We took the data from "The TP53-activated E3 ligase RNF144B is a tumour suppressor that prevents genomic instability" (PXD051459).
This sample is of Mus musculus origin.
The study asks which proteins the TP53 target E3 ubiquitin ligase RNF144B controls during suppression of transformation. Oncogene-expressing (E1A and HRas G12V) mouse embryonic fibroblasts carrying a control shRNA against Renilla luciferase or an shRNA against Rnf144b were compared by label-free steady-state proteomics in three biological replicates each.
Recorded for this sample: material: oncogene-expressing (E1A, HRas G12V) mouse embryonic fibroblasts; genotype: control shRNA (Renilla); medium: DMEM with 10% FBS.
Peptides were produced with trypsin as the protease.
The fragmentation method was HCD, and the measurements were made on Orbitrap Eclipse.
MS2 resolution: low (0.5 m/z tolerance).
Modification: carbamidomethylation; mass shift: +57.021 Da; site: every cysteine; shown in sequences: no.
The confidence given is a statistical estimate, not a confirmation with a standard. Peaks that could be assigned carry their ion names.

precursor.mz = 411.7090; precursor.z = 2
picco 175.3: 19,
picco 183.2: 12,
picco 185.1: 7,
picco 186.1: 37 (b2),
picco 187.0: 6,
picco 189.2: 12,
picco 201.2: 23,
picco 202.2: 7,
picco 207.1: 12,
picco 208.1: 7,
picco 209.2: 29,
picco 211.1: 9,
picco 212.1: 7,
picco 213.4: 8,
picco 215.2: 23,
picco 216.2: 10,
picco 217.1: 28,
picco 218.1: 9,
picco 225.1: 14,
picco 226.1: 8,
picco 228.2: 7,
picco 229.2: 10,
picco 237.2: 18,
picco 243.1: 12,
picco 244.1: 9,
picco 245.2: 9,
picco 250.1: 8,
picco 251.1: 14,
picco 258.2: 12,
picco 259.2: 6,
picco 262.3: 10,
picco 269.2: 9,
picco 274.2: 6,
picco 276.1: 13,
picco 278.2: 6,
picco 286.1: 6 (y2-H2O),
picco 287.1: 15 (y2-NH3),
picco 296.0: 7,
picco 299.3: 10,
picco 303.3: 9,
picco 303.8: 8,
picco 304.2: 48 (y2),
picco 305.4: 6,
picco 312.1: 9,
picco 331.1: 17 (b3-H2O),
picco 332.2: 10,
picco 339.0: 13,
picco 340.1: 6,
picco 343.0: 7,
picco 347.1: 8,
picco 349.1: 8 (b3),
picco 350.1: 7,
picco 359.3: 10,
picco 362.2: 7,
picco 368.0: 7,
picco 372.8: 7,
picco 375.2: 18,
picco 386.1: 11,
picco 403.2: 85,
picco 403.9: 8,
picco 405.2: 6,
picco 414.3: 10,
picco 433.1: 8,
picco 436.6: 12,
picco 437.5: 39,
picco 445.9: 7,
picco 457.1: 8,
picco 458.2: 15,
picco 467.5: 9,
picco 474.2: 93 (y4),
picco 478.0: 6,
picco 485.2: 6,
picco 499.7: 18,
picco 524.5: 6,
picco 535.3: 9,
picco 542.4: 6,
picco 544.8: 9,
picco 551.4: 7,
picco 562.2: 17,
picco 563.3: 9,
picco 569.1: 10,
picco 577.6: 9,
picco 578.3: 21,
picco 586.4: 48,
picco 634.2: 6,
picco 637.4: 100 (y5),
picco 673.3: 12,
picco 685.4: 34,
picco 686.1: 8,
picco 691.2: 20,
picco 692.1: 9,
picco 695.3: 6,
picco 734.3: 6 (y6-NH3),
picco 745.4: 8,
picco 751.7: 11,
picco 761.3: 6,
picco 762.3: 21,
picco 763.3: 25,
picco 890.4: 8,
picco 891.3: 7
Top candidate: ANYAVER - 99%
Mass error: +0.3 ppm | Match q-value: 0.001 | Protein: Transducin beta-like protein 3 (Tbl3, Q8C4J7) | Observed mass: 821.403 Da | Order not shown by the fragments: A1-N2, A4-V5, E6-R7